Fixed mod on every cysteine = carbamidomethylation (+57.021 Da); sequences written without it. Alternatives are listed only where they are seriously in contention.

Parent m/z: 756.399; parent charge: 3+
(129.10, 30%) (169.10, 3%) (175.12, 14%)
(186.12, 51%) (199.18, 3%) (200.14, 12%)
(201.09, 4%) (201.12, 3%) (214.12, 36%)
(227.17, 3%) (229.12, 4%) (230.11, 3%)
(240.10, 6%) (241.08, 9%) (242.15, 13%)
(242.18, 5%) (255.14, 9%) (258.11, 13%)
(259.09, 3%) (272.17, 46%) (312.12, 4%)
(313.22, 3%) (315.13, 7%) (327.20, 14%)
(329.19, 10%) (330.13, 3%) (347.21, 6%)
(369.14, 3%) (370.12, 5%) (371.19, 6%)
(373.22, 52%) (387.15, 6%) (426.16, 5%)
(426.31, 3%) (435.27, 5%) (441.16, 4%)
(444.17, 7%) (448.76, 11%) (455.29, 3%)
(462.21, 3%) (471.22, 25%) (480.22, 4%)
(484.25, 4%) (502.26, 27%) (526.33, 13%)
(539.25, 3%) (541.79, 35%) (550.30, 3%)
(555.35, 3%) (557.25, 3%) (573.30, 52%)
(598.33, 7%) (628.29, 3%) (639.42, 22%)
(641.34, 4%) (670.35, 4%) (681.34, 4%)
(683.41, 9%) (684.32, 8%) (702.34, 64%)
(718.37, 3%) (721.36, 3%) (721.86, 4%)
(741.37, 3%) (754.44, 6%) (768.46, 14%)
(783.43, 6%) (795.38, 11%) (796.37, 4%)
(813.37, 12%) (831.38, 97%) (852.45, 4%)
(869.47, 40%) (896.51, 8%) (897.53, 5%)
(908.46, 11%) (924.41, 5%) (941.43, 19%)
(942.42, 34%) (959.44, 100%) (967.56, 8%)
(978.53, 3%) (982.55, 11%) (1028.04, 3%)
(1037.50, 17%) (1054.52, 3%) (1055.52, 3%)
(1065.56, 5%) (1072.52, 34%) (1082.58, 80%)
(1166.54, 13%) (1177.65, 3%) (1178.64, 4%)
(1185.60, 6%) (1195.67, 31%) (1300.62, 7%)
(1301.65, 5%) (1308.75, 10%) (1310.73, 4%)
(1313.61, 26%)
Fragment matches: y1 +R at 175.12, y2 +P at 272.17, y3 +T at 373.22, y4 +E at 502.26, y5 +A at 573.30, y6 +E at 702.34, y7 +E at 831.38, y8 +Q at 959.44, y8++ at 480.22, y9 +L at 1072.52, y10 +L at 1185.60, y11 +D at 1300.62, b2 +NV at 214.12, b3 +L at 327.20, b4 +K at 455.29, b5 +A at 526.33, b6 +I at 639.42, b7 +E at 768.46, b8 +Q at 896.51, b8++ at 448.76, b9 +A at 967.56, b10 +D at 1082.58, b10++ at 541.79, b11 +L at 1195.67, b11++ at 598.33, b12 +L at 1308.75, b14++ +QE at 783.43, y2-NH3 at 255.14, y4-H2O at 484.25, y7-H2O at 813.37, y8-H2O at 941.43, y8-NH3 at 942.42, y8-H2O++ at 471.22, y9-H2O at 1054.52, b10-NH3 at 1065.56, b11-H2O at 1177.65, b11-NH3 at 1178.64, a2 at 186.12, internal LL-CO at 199.18, internal KA at 200.14, internal EA at 201.09, internal DL-CO at 201.12, internal LL at 227.17, internal DL at 229.12, internal EQ-CO at 230.11, internal EQ-H2O at 240.10, internal EE-H2O at 241.08, internal LQ at 242.15, internal LK at 242.18, internal EQ at 258.11, internal EE at 259.09, internal EEA-H2O at 312.12, internal LKA at 313.22, internal QAD at 315.13, internal EEA at 330.13, internal QEE-H2O at 369.14, internal IEQ at 371.19, internal QEE at 387.15, internal LKAI at 426.31, internal EQAD at 444.17, y9-H2O iso1 at 1055.52
Possible sequences:
  NVLKAIEQADLLQEEAETPR, near certain
Modified residues: none | Elemental formula: C97H163N27O35 | Calculated mass: 2266.1805 Da | Share of listed intensity explained: 79% | Bond coverage: 18 of 19 | Protein match: AP-1 complex subunit sigma-2 (AP1S2, P56377) | Observed mass: 2266.175 Da | Residues the ladder does not order: N1-V2

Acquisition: Taxonomy: Homo sapiens. The peptides come from proteins digested with trypsin. For these spectra the fragmentation method was HCD.